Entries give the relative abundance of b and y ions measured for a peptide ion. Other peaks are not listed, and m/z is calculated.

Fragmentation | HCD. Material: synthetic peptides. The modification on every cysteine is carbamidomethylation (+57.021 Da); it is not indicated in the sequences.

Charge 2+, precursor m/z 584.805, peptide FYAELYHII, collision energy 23
132.102 = 2 y1 | 245.186 = 3 y2 | 311.139 = 42 b2 | 382.176 = 12 b3 | 382.245 = 10 y3
462.716 = 4 b7++ | 511.219 = 4 b4 | 511.271 = 3 y8++ | 519.258 = 5 b8++ | 545.308 = 12 y4
624.303 = 4 b5 | 658.392 = 13 y5 | 787.435 = 19 y6 | 858.472 = 100 y7 | 924.425 = 5 b7
1021.535 = 14 y8 | 1037.509 = 2 b8

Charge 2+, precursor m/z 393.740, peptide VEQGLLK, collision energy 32
147.113 = 50 y1 | 229.118 = 36 b2 | 260.197 = 55 y2 | 357.177 = 2 b3 | 373.281 = 11 y3
414.198 = 2 b4 | 430.302 = 51 y4 | 558.361 = 53 y5 | 687.404 = 100 y6

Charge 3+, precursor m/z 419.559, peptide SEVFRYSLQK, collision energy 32
138.089 = 2 y2++ | 147.113 = 92 y1 | 217.082 = 100 b2 | 275.171 = 12 y2 | 316.150 = 3 b3
388.255 = 5 y3 | 397.730 = 8 y6++ | 471.264 = 54 y7++ | 475.287 = 8 y4 | 520.798 = 92 y8++
585.319 = 22 y9++ | 619.320 = 4 b5 | 638.351 = 8 y5 | 782.383 = 8 b6 | 794.452 = 4 y6
941.520 = 8 y7 | 982.499 = 3 b8

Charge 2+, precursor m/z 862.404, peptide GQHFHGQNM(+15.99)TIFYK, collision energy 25
147.113 = 21 y1 | 310.176 = 70 y2 | 323.146 = 63 b3 | 457.245 = 100 y3 | 470.215 = 49 b4
607.274 = 53 b5 | 634.285 = 34 b11++ | 707.820 = 55 b12++ | 769.864 = 60 y12++ | 789.351 = 44 b13++
792.354 = 16 b7 | 932.455 = 20 y7 | 1117.535 = 49 y9 | 1254.594 = 61 y10 | 1267.564 = 48 b11
1401.662 = 22 y11 | 1414.632 = 18 b12

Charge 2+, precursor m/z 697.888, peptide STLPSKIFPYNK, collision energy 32
147.113 = 19 y1 | 189.087 = 38 b2 | 261.156 = 38 y2 | 424.219 = 8 y3 | 455.263 = 8 y7++
521.272 = 83 y4 | 547.306 = 71 y9++ | 603.848 = 20 y10++ | 668.340 = 42 y5 | 727.435 = 9 b7
781.424 = 24 y6 | 874.503 = 11 b8 | 909.519 = 15 y7 | 996.551 = 25 y8 | 1093.604 = 100 y9
1206.688 = 7 y10

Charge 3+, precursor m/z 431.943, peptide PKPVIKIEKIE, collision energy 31
148.060 = 25 y1 | 226.155 = 35 b2 | 261.145 = 12 y2 | 316.187 = 3 y5++ | 332.231 = 5 b6++
380.234 = 7 y6++ | 388.773 = 2 b7++ | 389.239 = 9 y3 | 422.276 = 4 b4 | 436.776 = 7 y7++
486.310 = 6 y8++ | 517.342 = 1 b9++ | 518.282 = 14 y4 | 534.837 = 100 y9++ | 573.884 = 1 b10++
598.884 = 11 y10++ | 631.366 = 18 y5 | 759.461 = 18 y6 | 872.545 = 16 y7 | 971.614 = 3 y8

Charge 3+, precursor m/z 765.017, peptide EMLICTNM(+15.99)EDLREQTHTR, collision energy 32
175.119 = 39 y1 | 261.090 = 98 b2 | 276.167 = 5 y2 | 374.174 = 37 b3 | 413.226 = 5 y3
487.258 = 6 b4 | 520.783 = 68 y8++ | 578.297 = 10 y9++ | 642.332 = 10 y5 | 642.818 = 3 y10++
716.336 = 10 y11++ | 748.337 = 5 b6 | 771.374 = 8 y6 | 773.357 = 23 y12++ | 823.881 = 47 y13++
903.897 = 100 y14++ | 960.439 = 45 y15++ | 1016.981 = 23 y16++ | 1040.560 = 3 y8